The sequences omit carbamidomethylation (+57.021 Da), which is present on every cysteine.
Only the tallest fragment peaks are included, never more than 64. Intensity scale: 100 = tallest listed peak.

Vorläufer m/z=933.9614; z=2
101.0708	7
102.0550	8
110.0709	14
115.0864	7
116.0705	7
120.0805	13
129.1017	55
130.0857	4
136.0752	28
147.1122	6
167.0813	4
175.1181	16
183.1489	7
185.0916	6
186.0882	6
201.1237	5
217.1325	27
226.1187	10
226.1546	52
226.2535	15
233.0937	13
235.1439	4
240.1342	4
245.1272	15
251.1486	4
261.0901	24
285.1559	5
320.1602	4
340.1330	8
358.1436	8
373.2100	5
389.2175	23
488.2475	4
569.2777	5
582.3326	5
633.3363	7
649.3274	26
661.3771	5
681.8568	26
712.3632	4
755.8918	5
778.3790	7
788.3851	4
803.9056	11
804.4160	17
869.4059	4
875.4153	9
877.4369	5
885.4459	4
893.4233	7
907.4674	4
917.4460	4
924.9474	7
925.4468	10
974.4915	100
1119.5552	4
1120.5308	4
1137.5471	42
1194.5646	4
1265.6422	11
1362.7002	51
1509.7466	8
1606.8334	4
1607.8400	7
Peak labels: 175.1181 (y1 +R), 649.3274 (y5), 778.3790 (y6 +E), 877.4369 (y7 +V), 974.4915 (y8 +P), 1137.5471 (y9 +Y), 569.2777 (y9^2+), 1265.6422 (y10 +K), 633.3363 (y10^2+), 1362.7002 (y11 +P), 681.8568 (y11^2+), 1509.7466 (y12 +F), 1606.8334 (y13 +P), 803.9056 (y13^2+), 261.0901 (b2 +EM), 358.1436 (b3 +P), 893.4233 (b7), 1119.5552 (y9-H2O), 1120.5308 (y9-NH3), 340.1330 (b3-H2O), 875.4153 (b7-H2O), 102.0550 (a1), 233.0937 (a2), 924.9474 (precursor-H2O^2+), 925.4468 (precursor-NH3^2+), 217.1325 (PF-CO internal), 226.1546 (PK internal), 245.1272 (PF internal), 389.2175 (PKY internal), 120.0805 (imm F), 136.0752 (imm Y), 1607.8400 (y13 isotope)
Candidate: EMPFPKYPVEPFTER (prob. 99%)
PTMs: none
Formula: C88H127N19O24S
Precursor error: +3.2 ppm
Matched intensity: 71%
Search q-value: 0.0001
Observed mass: 1865.908 Da
Residues the ladder does not order: E1-M2, P11-E14

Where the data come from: Digestion enzyme: trypsin. These spectra were measured on Orbitrap Exploris 480.